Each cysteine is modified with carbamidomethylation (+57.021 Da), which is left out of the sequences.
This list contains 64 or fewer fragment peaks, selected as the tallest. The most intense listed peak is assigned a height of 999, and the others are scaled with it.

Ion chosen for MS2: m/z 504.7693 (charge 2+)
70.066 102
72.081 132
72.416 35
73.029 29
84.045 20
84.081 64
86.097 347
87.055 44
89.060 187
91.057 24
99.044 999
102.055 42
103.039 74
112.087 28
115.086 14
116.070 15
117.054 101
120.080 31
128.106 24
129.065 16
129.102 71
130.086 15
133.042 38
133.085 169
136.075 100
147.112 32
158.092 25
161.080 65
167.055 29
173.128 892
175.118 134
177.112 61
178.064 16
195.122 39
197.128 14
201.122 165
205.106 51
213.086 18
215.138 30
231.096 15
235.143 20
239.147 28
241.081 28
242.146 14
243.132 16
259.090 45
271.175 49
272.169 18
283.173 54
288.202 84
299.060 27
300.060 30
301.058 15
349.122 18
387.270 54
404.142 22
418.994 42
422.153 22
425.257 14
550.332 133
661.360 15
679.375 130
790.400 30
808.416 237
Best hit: SLEEYVLR (confidence 99%)
Modifications: none
Formula: C45H73N11O15
Theoretical neutral mass: 1007.5288 Da
Share of listed intensity explained: 51%
Bonds covered: 6 of 7
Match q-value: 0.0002
Species: Nitrospira moscoviensis
Neutral mass: 1007.524 Da
Order not shown by the fragments: S1-L2
Identified fragments:
70.066 102 n/a
72.081 132 immonium V
72.416 35 n/a
73.029 29 n/a
84.045 20 immonium E-H2O
84.081 64 n/a
86.097 347 immonium L/I
87.055 44 n/a
89.060 187 n/a
91.057 24 n/a
99.044 999 n/a
102.055 42 immonium E
103.039 74 n/a
112.087 28 immonium R-NH3
115.086 14 n/a
116.070 15 n/a
117.054 101 n/a
120.080 31 n/a
128.106 24 n/a
129.065 16 n/a
129.102 71 n/a
130.086 15 n/a
133.042 38 n/a
133.085 169 n/a
136.075 100 immonium Y
147.112 32 n/a
158.092 25 y1-NH3
161.080 65 n/a
167.055 29 n/a
173.128 892 a2
175.118 134 y1
177.112 61 n/a
178.064 16 n/a
195.122 39 n/a
197.128 14 n/a
201.122 165 b2
205.106 51 n/a
213.086 18 n/a
215.138 30 internal LE-CO
231.096 15 internal EE-CO
235.143 20 n/a
239.147 28 n/a
241.081 28 internal EE-H2O
242.146 14 n/a
243.132 16 internal LE
259.090 45 internal EE
271.175 49 y2-NH3
272.169 18 n/a
283.173 54 n/a
288.202 84 y2
299.060 27 n/a
300.060 30 n/a
301.058 15 n/a
349.122 18 n/a
387.270 54 y3
404.142 22 internal EEY-H2O
418.994 42 n/a
422.153 22 internal EEY
425.257 14 n/a
550.332 133 y4
661.360 15 y5-H2O
679.375 130 y5
790.400 30 y6-H2O
808.416 237 y6

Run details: Derived from Nitrospira moscoviensis. Sample conditions: run type: fraction series; strain: M-1; genome: NZ_CP011801.1; material: cells; medium: NOB mineral salts medium with nitrite; setting: membrane bioreactor, steady state; extract: soluble protein fraction, high pH reversed-phase fractionated; fraction: high pH fraction 3. The proteins were cleaved with trypsin. The measurements were made on Q Exactive.